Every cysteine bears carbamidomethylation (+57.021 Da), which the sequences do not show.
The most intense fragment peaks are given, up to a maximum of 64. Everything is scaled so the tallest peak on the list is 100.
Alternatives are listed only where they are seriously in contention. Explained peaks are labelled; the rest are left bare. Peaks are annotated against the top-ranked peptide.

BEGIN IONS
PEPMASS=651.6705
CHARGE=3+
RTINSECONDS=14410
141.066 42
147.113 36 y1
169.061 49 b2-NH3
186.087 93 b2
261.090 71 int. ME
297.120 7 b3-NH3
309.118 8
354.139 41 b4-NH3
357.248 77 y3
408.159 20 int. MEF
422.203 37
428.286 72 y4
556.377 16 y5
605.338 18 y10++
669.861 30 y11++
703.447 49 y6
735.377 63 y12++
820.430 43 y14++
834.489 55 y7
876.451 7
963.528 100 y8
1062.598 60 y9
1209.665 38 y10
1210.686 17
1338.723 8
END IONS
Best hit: ANQGLMEFVEMFKAPIK
Certainty: 0.99
Mods: none
Formula: C89H141N21O24S2
Calculated monoisotopic mass: 1951.9900 Da
Mass error: -0.2 ppm
Matched intensity: 89%
Bonds covered: 13 of 16
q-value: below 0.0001
Source protein: Protein kinase (yeaG, Q88QU0)
Position in protein: 250-266
Precursor neutral mass: 1951.990 Da
Order not shown by the fragments: A1-N2, G4-L5, P15-I16

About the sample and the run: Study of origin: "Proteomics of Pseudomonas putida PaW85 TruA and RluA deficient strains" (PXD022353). Species of origin: Pseudomonas putida KT2440. Conditions of this sample: strain: PaW85 (KT2440 isogenic); material: whole cells; genotype: wild type; medium: M9 glucose + casamino acids; time: mid-log phase. Protease: trypsin. Tandem mass spectra were obtained on LTQ Orbitrap XL.